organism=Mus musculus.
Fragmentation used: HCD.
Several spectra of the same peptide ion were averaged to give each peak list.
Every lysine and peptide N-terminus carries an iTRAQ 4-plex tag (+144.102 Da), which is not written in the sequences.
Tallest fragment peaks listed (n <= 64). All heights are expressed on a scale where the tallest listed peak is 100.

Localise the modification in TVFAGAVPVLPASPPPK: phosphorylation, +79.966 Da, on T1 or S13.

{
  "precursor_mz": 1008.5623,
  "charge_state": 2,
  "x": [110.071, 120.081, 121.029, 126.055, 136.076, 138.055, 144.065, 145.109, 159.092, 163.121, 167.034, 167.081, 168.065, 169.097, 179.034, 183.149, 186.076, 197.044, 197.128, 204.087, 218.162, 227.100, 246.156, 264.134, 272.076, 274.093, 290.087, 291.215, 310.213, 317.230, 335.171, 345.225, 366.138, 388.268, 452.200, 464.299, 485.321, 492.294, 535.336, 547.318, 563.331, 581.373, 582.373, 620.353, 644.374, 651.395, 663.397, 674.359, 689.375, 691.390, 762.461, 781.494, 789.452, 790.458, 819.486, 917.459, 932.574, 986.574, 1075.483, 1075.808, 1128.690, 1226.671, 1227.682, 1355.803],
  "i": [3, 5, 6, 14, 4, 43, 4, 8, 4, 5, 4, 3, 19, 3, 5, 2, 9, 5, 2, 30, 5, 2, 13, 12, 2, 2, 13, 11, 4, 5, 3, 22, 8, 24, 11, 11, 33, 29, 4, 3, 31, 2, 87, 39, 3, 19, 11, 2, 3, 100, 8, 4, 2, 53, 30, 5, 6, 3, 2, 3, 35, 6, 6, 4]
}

Ion evidence (b5 at 620.353, b6 at 691.390 and b7 at 790.458) fits S13, not T1. The modified residue is S13: TVFAGAVPVLPAS(+79.97)PPPK.

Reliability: secure, 99%
Annotation: 120.081 is imm F, 145.109 is cleaved tag, 169.097 is int PA, 197.128 is int VP, 218.162 is a1, 246.156 is b1, 291.215 is y1, 310.213 is int PVL, 317.230 is a2, 345.225 is b2, 388.268 is y2, 464.299 is a3, 485.321 is y3, 492.294 is b3, 535.336 is a4, 563.331 is b4, 582.373 is y4, 620.353 is b5, 651.395 is y5-H3PO4, 663.397 is a6, 691.390 is b6, 762.461 is a7, 790.458 is b7, 819.486 is y7-H3PO4, 917.459 is y7, 932.574 is y8-H3PO4, 986.574 is b9, 1128.690 is y10-H3PO4, 1226.671 is y10, 1227.682 is y10+i